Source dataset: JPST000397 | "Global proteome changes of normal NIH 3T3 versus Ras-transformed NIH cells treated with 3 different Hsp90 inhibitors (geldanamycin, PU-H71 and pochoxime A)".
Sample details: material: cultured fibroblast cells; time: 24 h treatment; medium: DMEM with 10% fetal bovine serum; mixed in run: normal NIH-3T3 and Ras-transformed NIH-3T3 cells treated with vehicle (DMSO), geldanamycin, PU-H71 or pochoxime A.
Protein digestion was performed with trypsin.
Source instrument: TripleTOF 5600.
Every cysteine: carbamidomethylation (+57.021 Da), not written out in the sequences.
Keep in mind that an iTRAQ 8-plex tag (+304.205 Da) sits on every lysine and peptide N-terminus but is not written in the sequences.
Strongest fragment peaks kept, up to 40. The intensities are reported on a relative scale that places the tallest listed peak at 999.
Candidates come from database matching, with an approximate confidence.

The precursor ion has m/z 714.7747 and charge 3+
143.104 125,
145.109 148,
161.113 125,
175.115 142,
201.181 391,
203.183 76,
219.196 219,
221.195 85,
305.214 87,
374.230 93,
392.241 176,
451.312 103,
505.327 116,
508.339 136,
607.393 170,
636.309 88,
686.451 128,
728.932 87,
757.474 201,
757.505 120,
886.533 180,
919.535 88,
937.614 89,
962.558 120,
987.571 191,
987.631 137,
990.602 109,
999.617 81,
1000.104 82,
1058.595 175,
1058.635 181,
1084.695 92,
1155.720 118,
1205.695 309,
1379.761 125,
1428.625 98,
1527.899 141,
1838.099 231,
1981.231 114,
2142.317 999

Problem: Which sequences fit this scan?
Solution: SLKFATEAAITILR
Certainty: 0.99

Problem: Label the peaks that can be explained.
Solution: 686.451 [y6], 757.505 [y7], 886.533 [y8], 987.571 [y9], 1058.635 [y10], 1205.695 [y11], 392.241 [b1], 505.327 [b2], 937.614 [b3], 1084.695 [b4], 1155.720 [b5], 728.932 [b8++], 1527.899 [b9], 1838.099 [b12-NH3], 919.535 [b12-NH3++], 2142.317 [prec], 305.214 [whole tag]

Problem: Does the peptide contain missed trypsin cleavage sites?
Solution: Yes; the enzyme missed 1, after K3.

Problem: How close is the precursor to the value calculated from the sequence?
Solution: theoretical_mz=714.7751; error=-0.5 ppm.

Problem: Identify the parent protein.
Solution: T-complex protein 1 subunit alpha (Tcp1, P11983), residues 513 to 526.

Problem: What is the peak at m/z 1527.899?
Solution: That's b9 at m/z 1527.899, in other words the first 9 residues (SLKFATEAA), charge 1+.